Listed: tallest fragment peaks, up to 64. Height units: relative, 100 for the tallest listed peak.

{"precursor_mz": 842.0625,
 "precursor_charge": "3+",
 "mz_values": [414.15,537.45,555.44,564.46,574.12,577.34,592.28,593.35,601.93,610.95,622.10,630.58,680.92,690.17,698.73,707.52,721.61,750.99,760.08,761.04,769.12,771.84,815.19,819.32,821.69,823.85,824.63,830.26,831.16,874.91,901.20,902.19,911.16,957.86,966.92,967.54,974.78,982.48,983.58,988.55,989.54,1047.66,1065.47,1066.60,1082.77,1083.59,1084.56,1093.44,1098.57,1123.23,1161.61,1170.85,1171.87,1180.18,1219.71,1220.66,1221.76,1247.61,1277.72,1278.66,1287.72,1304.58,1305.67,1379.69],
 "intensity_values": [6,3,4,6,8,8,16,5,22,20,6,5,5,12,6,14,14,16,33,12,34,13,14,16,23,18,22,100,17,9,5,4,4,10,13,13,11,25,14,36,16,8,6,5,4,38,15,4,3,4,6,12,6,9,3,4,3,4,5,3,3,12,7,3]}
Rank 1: R[Label:13C(6)15N(4)]PGAAEPSPDGTTGHTYNQYTQR[Label:13C(6)15N(4)]
Estimated confidence: firm, 99%
Also possible: n/a
Mods: a heavy SILAC label on R1 and a heavy SILAC label on R23
Molecular formula: C93[13C]12H158N26[15N]8O38
Explained intensity: 52%
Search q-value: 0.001
Protein: Fibronectin (Fn1, P11276)
Protein positions: 2425-2447
Residues whose order the peaks leave open: R1-E6, P7-S8, P9-D10, G11-T12, N18-Q19, T21-R23
Peak annotations: y(3) (414.15), y(4) (577.34), b(6) (592.28), b(6) M+1 (593.35), y(9)²⁺ (610.95), y(11)²⁺ (690.17), b(15)²⁺ (721.61), y(13)-H2O²⁺ (760.08), y(13)²⁺ (769.12), b(16)²⁺ (771.84), y(6) (819.32), y(15)²⁺ (874.91), y(17)²⁺ (966.92), b(19)²⁺ (974.78), y(7) (982.48), y(7) M+1 (983.58), b(10) (988.55), b(10) M+1 (989.54), y(8)-H2O (1065.47), y(8)-H2O M+1 (1066.60), y(8) (1083.59), y(8) M+1 (1084.56), b(22)-H2O²⁺ (1161.61), b(22)²⁺ or y(22)-H2O²⁺ (1170.85), y(9) (1220.66), y(9) M+1 (1221.76), b(13) (1247.61), y(10) (1277.72), y(10) M+1 (1278.66), b(14) (1304.58), b(14) M+1 (1305.67)

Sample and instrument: The origin of the sample is Mus musculus. The sample: strain: C2; material: myotubes; treatment: electrical pulse stimulation 4 h; time: differentiation day 4; extract: streptavidin pull-down of biotinylated proteins; mixed conditions: BirA* control, BirA*-FLNc d18-21 with biotin, BirA*-FLNc d18-21 without biotin. enzyme=trypsin. The measurements were made on LTQ Orbitrap Elite. Fragment masses are of low resolution, good to about 0.5 m/z.